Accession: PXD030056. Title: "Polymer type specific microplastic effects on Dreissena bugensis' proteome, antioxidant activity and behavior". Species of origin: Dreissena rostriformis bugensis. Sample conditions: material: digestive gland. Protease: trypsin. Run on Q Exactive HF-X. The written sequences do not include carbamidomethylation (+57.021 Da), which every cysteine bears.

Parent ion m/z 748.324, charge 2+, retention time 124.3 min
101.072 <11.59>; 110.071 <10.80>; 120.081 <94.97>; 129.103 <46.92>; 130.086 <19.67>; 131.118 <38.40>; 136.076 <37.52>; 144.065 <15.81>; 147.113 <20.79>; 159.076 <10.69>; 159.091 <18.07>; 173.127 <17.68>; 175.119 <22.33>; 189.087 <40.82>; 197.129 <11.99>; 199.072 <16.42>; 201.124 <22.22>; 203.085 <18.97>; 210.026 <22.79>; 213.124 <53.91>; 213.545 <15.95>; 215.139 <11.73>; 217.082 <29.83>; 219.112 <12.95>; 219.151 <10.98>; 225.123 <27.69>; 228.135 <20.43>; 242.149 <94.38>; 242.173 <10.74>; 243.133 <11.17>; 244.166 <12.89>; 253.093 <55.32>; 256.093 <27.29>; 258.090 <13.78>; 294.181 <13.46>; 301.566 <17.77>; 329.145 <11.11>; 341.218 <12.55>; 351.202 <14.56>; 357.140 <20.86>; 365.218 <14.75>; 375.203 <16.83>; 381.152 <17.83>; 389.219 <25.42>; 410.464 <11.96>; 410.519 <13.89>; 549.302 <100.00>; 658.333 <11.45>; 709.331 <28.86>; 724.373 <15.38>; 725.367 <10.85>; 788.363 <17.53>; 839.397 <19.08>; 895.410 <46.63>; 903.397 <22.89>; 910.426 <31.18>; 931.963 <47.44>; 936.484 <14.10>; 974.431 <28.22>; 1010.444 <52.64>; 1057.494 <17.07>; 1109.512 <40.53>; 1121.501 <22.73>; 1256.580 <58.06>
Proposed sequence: DTGTFADFM(ox)EAFK
Confidence: 0.99
Elemental formula: C67H94N14O23S | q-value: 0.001 | From protein: Sulfhydryl light chain (DPMN_131755, A0A9D4JBG8)
Fragment assignments: 147.113 y1 | 294.181 y2 | 365.218 y3 | 788.363 y6 | 903.397 y7 | 974.431 y8 | 1121.501 y9 | 217.082 b2 | 129.103 y1-H2O | 130.086 y1-NH3 | 839.397 y7-CH4SO | 910.426 y8-CH4SO | 1057.494 y9-CH4SO | 199.072 b2-H2O | 256.093 b3-H2O | 357.140 b4-H2O | 189.087 a2 | 120.081 F immonium